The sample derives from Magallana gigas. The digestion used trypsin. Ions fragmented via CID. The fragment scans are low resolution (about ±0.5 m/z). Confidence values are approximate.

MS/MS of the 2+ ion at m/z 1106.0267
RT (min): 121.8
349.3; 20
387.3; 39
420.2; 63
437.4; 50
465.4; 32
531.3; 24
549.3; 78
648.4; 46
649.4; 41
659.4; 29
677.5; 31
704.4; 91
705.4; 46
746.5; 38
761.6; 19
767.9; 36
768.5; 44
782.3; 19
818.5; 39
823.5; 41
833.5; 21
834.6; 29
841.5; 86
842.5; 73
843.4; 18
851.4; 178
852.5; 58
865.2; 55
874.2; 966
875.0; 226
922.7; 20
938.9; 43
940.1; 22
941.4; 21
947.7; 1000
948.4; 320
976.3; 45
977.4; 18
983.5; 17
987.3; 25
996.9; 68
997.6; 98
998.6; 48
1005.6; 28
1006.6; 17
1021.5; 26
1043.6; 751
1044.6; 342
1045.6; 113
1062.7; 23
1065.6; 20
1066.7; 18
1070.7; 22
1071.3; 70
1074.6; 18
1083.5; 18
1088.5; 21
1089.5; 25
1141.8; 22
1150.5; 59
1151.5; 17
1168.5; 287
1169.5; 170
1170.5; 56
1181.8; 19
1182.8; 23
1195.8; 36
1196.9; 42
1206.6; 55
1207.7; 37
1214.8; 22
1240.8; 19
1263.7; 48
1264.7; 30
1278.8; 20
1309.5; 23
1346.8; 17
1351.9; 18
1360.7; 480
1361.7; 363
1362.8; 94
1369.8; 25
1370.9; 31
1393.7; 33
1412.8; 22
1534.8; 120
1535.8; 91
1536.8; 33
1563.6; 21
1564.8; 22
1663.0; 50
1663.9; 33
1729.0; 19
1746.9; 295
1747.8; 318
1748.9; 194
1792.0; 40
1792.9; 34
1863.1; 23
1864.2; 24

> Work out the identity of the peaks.
mz,ion
349.3,y3
420.2,y4
437.4,a4
465.4,b4
531.3,y5-H2O
549.3,y5
648.4,y6
659.4,b6-H2O
767.9,y14++
818.5,y8
823.5,a7
833.5,b7-H2O
851.4,b7
852.5,b7 isotope
874.2,y16++
947.7,y17++
1005.6,b9
1006.6,b9 isotope
1043.6,y10
1044.6,y10 isotope
1150.5,b10-H2O
1168.5,b10
1169.5,b10 isotope
1206.6,y11
1207.7,y11 isotope
1263.7,y12
1264.7,y12 isotope
1360.7,y13
1361.7,y13 isotope
1393.7,b12
1534.8,y14
1535.8,y14 isotope
1663.0,b15
1663.9,b15 isotope
1746.9,y16
1747.8,y16 isotope
1792.0,b16
1792.9,b16 isotope

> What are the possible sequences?
1) FAVFPDC(+71.04)PGYPQGLVEASDK [90%]